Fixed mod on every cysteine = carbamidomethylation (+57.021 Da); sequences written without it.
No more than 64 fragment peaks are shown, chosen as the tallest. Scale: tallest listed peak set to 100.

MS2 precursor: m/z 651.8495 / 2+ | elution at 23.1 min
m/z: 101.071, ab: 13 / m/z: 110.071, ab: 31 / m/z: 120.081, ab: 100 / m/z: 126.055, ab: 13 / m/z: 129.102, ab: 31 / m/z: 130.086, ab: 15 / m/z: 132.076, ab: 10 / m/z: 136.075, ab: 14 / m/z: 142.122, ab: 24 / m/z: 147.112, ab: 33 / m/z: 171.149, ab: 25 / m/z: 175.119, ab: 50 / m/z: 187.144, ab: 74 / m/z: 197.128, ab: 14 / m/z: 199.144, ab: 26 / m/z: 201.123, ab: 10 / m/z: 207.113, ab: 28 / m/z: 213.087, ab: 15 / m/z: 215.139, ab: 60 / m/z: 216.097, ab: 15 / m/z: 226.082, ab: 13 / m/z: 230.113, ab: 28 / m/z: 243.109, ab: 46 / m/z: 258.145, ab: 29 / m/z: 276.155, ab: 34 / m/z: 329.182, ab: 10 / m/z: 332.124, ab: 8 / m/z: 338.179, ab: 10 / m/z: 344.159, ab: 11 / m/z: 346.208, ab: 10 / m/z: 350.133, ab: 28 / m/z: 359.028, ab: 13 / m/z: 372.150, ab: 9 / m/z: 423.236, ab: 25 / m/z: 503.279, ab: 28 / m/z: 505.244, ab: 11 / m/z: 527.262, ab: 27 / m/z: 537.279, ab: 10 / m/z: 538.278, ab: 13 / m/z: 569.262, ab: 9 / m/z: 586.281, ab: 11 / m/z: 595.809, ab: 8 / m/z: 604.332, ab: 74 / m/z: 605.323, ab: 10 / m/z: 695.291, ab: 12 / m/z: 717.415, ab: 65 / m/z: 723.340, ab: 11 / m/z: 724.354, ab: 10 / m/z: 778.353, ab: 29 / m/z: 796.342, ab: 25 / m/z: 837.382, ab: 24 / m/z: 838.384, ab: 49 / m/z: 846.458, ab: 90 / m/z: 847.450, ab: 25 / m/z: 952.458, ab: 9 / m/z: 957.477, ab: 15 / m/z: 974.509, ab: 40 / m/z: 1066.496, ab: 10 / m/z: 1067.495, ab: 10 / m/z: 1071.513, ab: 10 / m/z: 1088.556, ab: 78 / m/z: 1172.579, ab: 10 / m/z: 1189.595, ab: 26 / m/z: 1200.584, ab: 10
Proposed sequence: ITNQELTNIEK
Confidence: very high, 99%
Could also be: none close
Chemical formula: C55H95N15O21 | Monoisotopic mass: 1301.6827 Da | Share of listed intensity explained: 51% | Cleavages seen: 9 of 10 | Measured neutral mass: 1301.684 Da
Peaks accounted for:
m/z: 101.071, ab: 13, ann: immonium Q / m/z: 110.071, ab: 31, ann: unassigned / m/z: 120.081, ab: 100, ann: unassigned / m/z: 126.055, ab: 13, ann: unassigned / m/z: 129.102, ab: 31, ann: y1-H2O+ / m/z: 130.086, ab: 15, ann: y1-NH3+ / m/z: 132.076, ab: 10, ann: unassigned / m/z: 136.075, ab: 14, ann: unassigned / m/z: 142.122, ab: 24, ann: unassigned / m/z: 147.112, ab: 33, ann: y1+ / m/z: 171.149, ab: 25, ann: unassigned / m/z: 175.119, ab: 50, ann: unassigned / m/z: 187.144, ab: 74, ann: a2+ / m/z: 197.128, ab: 14, ann: b2-H2O+ / m/z: 199.144, ab: 26, ann: unassigned / m/z: 201.123, ab: 10, ann: unassigned / m/z: 207.113, ab: 28, ann: unassigned / m/z: 213.087, ab: 15, ann: unassigned / m/z: 215.139, ab: 60, ann: b2+ / m/z: 216.097, ab: 15, ann: internal-TN / m/z: 226.082, ab: 13, ann: unassigned / m/z: 230.113, ab: 28, ann: unassigned / m/z: 243.109, ab: 46, ann: internal-NQ / m/z: 258.145, ab: 29, ann: y2-H2O+ / m/z: 276.155, ab: 34, ann: y2+ / m/z: 329.182, ab: 10, ann: b3+ / m/z: 332.124, ab: 8, ann: unassigned / m/z: 338.179, ab: 10, ann: unassigned / m/z: 344.159, ab: 11, ann: unassigned / m/z: 346.208, ab: 10, ann: unassigned / m/z: 350.133, ab: 28, ann: unassigned / m/z: 359.028, ab: 13, ann: unassigned / m/z: 372.150, ab: 9, ann: internal-NQE / m/z: 423.236, ab: 25, ann: unassigned / m/z: 503.279, ab: 28, ann: y4+ / m/z: 505.244, ab: 11, ann: unassigned / m/z: 527.262, ab: 27, ann: unassigned / m/z: 537.279, ab: 10, ann: unassigned / m/z: 538.278, ab: 13, ann: unassigned / m/z: 569.262, ab: 9, ann: b5-NH3+ / m/z: 586.281, ab: 11, ann: b5+ / m/z: 595.809, ab: 8, ann: unassigned / m/z: 604.332, ab: 74, ann: y5+ / m/z: 605.323, ab: 10, ann: unassigned / m/z: 695.291, ab: 12, ann: unassigned / m/z: 717.415, ab: 65, ann: y6+ / m/z: 723.340, ab: 11, ann: unassigned / m/z: 724.354, ab: 10, ann: unassigned / m/z: 778.353, ab: 29, ann: unassigned / m/z: 796.342, ab: 25, ann: unassigned / m/z: 837.382, ab: 24, ann: unassigned / m/z: 838.384, ab: 49, ann: unassigned / m/z: 846.458, ab: 90, ann: y7+ / m/z: 847.450, ab: 25, ann: unassigned / m/z: 952.458, ab: 9, ann: unassigned / m/z: 957.477, ab: 15, ann: y8-NH3+ / m/z: 974.509, ab: 40, ann: y8+ / m/z: 1066.496, ab: 10, ann: unassigned / m/z: 1067.495, ab: 10, ann: unassigned / m/z: 1071.513, ab: 10, ann: y9-NH3+ / m/z: 1088.556, ab: 78, ann: y9+ / m/z: 1172.579, ab: 10, ann: y10-NH3+ / m/z: 1189.595, ab: 26, ann: y10+ / m/z: 1200.584, ab: 10, ann: unassigned

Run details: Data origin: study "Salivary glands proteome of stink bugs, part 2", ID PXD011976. The sample analysed here came from Nezara viridula. Salivary gland proteomes of two phytophagous stink bugs, the invasive brown marmorated stink bug and the native southern green stink bug, were characterised by LC-MS/MS to compare salivary protein functions relevant to plant-insect interactions. This part of the dataset holds the southern green stink bug sample. Conditions of this sample: material: salivary glands; sex and stage: mature female; extract: soluble protein extract, trypsin digest. Proteolysis: trypsin. MS/MS acquired on Q Exactive Plus.